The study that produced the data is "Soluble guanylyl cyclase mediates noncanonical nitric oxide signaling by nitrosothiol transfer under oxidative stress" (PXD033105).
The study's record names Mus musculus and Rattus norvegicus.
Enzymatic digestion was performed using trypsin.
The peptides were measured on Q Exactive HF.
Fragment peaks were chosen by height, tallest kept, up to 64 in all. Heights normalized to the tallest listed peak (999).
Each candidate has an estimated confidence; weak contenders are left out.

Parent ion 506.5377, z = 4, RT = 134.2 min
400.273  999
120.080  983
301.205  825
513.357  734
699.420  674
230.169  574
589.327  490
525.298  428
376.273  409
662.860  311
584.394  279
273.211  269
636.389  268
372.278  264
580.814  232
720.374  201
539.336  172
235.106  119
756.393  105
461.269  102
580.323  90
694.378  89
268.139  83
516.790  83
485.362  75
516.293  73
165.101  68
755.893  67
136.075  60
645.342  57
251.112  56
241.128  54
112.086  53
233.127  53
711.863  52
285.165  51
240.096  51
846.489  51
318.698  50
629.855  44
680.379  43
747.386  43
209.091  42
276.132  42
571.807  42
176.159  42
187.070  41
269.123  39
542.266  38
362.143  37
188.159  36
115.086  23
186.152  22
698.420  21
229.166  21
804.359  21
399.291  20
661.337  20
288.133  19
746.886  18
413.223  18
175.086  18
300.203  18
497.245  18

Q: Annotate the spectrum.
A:
376.273  y1 +K[TMT6plex]
539.336  y2 +Y
636.389  y3 +P
318.698  y3++
461.269  y5++ +RE
525.298  y6++ +Q
589.327  y7++ +Q
662.860  y8++ +F
720.374  y9++ +D
755.893  y10++ +A
301.205  b1 +[TMT6plex]-A
400.273  b2 +V
513.357  b3 +L
584.394  b4 +A
699.420  b5 +D
846.489  b6 +F
629.855  b9++ +QQR
694.378  b10++ +E
516.293  y6-H2O++
516.790  y6-NH3++
580.323  y7-H2O++
580.814  y7-NH3++
711.863  y9-NH3++
746.886  y10-H2O++
273.211  a1
372.278  a2
485.362  a3
187.070  internal AD
276.132  internal FQ
285.165  internal QR
413.223  internal QQR
542.266  internal QQRE
112.086  immonium R-NH3
120.080  immonium F
136.075  immonium Y
230.169  cleaved tag
756.393  y10++ isotope

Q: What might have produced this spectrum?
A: [TMT6plex]-AVLADFQQREPYK[TMT6plex] - 0.99